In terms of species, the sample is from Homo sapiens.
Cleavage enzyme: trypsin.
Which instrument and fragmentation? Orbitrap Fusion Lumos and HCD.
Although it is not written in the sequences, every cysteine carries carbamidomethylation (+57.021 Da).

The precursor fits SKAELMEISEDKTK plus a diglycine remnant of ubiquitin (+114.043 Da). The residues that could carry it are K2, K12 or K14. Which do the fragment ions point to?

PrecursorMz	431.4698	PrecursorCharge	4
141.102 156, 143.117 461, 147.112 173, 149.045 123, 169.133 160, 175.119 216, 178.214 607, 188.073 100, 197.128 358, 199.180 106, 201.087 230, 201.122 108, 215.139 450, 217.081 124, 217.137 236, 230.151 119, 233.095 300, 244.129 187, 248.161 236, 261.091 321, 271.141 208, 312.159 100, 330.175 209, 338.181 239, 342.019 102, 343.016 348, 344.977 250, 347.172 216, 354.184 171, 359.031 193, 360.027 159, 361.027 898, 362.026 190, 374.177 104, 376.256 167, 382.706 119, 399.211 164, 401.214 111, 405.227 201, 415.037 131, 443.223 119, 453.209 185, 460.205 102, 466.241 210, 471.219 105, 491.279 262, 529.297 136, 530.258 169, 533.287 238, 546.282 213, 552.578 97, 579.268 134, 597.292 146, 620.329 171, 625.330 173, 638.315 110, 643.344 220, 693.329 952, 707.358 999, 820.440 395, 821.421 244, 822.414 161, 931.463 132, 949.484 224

The observation of y4 at 491.279, y6 at 707.358 and y7 at 820.440 is consistent with K2 and inconsistent with K12. y4 at 491.279, y6 at 707.358 and y7 at 820.440 can be matched with the modification on K2, but not with it on K14. The modification resides on K2; written in full, SK(+114.04)AELMEISEDKTK.

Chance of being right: 0.99
Peak annotations:
- 147.11: y1
- 230.15: y2-H2O
- 248.16: y2
- 330.18: b2
- 354.18: y6(2+)
- 374.18: internal ELM
- 376.26: y3
- 401.21: b3
- 443.22: internal K(+114.04)AE
- 460.21: internal SEDK
- 466.24: y8-H2O(2+)
- 491.28: y4
- 530.26: b4
- 620.33: y5
- 625.33: b5-H2O
- 643.34: b5
- 707.36: y6
- 820.44: y7
- 931.46: y8-H2O
- 949.48: y8